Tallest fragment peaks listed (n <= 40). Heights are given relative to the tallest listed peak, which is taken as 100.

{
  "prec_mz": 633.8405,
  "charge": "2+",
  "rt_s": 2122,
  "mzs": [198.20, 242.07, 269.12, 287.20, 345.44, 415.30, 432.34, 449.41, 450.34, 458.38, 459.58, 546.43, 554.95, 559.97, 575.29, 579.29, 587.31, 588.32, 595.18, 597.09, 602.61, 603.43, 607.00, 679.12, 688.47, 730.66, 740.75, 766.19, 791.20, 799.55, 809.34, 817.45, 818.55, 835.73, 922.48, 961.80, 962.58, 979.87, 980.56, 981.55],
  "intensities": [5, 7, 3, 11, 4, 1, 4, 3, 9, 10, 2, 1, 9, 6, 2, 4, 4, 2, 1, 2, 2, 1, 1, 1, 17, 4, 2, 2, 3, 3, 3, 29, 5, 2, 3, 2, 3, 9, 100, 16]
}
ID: (+57.02)-TKYETELGLR
P(correct): 0.80
Fragment annotation: 458.38 [y4] | 587.31 [y5] | 688.47 [y6] | 817.45 [y7] | 980.56 [y8] | 554.95 [y9++] | 287.20 [b2] | 450.34 [b3] | 579.29 [b4] | 809.34 [b6] | 922.48 [b7] | 799.55 [y7-H2O] | 269.12 [b2-H2O] | 432.34 [b3-H2O] | 818.55 [y7 iso1] | 981.55 [y8 iso1]

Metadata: organism=Mus musculus. Digestion enzyme: trypsin. Recorded with CID fragmentation (instrument: LTQ Orbitrap Discovery). MS2 resolution: low (0.5 m/z tolerance).